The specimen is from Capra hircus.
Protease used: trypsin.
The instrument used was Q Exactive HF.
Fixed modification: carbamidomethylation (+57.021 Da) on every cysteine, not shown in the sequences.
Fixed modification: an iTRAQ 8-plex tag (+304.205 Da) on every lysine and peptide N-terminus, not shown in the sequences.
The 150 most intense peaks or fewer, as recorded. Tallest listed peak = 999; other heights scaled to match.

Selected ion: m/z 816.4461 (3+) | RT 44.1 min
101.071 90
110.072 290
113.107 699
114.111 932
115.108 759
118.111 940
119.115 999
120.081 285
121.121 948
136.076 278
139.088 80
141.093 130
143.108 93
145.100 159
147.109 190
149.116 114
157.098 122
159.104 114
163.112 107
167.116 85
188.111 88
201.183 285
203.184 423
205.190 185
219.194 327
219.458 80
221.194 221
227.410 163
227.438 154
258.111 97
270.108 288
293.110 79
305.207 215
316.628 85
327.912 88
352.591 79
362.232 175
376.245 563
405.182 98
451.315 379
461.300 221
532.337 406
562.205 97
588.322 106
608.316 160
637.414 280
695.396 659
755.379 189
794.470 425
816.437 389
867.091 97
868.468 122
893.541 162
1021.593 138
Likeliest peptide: GVAYVVQEPGDYEVSVK
Probability: 0.99
Modifications: only the fixed ones | Calculated monoisotopic mass: 2446.3205 Da | Intensity explained: 61% | Cleavages seen: 9 of 16 | Protein match: Filamin A (FLNA, A0A452E7C9) | Residues: 2294-2310 | Species: Capra hircus | Neutral mass: 2446.316 Da | Cleavage: one end was not made by the enzyme
Ion assignments:
reporter ion: 119.12
reporter ion: 121.12
reporter ion: 118.11
reporter ion: 114.11
reporter ion: 115.11
reporter ion: 113.11
b4: 695.40
b5: 794.47
b3: 532.34
p^3+: 816.44
y1: 451.32
int PGD: 270.11
y3: 637.41
immonium Y: 136.08
b2: 461.30
b1: 362.23
b6: 893.54
b7: 1021.59
immonium Q: 101.07